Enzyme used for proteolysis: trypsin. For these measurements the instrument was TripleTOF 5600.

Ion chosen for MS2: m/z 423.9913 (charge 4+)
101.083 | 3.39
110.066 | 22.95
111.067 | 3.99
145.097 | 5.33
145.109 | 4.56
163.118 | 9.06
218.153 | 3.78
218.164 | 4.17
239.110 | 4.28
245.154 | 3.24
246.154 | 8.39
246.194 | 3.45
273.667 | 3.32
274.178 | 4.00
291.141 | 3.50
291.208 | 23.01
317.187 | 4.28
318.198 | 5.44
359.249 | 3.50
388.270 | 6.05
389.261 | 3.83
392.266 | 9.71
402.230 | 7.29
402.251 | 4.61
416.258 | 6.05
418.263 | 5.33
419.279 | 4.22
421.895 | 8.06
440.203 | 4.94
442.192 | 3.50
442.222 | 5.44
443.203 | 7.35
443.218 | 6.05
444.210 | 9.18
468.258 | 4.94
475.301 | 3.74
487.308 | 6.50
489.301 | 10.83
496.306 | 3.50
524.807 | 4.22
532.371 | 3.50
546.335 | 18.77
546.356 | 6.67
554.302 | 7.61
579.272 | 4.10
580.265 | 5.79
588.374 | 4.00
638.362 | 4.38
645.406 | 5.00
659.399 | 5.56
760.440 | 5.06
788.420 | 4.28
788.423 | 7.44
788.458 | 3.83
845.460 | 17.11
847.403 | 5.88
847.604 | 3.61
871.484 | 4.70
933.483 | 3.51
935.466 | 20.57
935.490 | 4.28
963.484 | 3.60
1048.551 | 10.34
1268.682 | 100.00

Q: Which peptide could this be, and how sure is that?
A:
* (+144.10)-RVTTGEM(+15.99)IVGPTK(+144.10) [high, 99%]

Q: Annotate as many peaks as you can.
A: intact tag = 145.109, y4++ = 273.667, y2 = 392.266, y4 = 546.335, y5 = 645.406, b5 = 659.399, a6 = 760.440, b6 = 788.423, b7 = 935.466, b8 = 1048.551

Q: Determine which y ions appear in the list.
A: y2, y4 and y5.